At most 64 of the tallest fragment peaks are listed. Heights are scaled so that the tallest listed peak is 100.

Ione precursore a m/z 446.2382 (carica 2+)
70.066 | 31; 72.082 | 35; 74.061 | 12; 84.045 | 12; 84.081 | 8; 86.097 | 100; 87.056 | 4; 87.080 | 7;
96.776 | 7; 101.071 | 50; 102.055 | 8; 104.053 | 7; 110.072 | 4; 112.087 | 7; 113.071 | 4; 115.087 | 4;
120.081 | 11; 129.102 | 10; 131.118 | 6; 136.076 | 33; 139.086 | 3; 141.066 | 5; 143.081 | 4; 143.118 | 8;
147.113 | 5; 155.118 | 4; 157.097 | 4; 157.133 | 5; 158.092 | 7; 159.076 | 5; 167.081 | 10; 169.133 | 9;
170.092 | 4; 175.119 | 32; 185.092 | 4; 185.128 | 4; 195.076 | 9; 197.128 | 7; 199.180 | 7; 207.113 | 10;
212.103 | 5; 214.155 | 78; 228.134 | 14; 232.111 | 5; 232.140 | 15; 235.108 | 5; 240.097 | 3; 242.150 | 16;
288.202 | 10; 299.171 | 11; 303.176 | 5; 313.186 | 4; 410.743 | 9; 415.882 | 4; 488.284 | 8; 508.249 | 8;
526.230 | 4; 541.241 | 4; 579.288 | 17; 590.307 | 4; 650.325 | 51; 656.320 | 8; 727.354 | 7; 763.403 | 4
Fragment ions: 84.045 = immonium E-H2O, 86.097 = immonium L/I, 101.071 = a1, 102.055 = immonium E, 112.087 = immonium R-NH3, 115.087 = int. AA-CO, 120.081 = immonium F, 143.081 = int. AA, 157.133 = int. LA-CO, 158.092 = y1-NH3, 175.119 = y1, 185.128 = int. LA, 214.155 = a2, 232.140 = y2, 242.150 = b2, 313.186 = b3, 508.249 = y4, 579.288 = y5, 650.325 = y6, 763.403 = y7
Candidate peptides:
* (+57.02)-ALAAFEGR - 80%

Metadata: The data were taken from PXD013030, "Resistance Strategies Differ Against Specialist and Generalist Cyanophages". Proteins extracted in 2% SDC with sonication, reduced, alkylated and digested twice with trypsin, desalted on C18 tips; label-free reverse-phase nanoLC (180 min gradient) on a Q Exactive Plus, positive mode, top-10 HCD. Sample details: organism: Synechococcus; treatment: cyanophage infection. Protease used: trypsin. Dissociation method: HCD.